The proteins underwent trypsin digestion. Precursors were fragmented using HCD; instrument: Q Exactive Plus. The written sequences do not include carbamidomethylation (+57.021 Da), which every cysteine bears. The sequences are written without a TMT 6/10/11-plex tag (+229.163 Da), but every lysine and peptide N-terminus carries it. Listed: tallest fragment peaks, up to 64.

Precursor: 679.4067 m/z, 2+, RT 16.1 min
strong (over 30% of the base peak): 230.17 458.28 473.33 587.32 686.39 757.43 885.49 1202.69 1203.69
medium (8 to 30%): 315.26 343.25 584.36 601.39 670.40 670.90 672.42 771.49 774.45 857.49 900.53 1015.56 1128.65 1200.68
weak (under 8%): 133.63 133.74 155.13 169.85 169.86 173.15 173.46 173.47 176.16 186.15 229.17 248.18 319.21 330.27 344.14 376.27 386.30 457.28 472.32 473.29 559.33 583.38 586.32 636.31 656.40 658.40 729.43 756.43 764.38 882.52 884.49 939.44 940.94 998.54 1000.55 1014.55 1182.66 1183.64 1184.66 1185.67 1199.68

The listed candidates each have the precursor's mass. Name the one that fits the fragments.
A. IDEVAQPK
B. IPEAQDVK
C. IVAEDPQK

A
Compare the matched b and y ions: 13 for A, 3 for B and 5 for C.

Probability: 99%
Labelled peaks:
230.17  cleaved tag
315.26  a1
343.25  b1
344.14  internal DEV
376.27  y1
458.28  b2
473.33  y2
559.33  a3
583.38  y3-H2O
584.36  y3-NH3
587.32  b3
601.39  y3
658.40  a4
670.40  prec-H2O 2+
670.90  prec-NH3 2+
672.42  y4
686.39  b4
729.43  a5
757.43  b5
771.49  y5
857.49  a6
882.52  y6-H2O
885.49  b6
900.53  y6
998.54  y7-NH3
1015.56  y7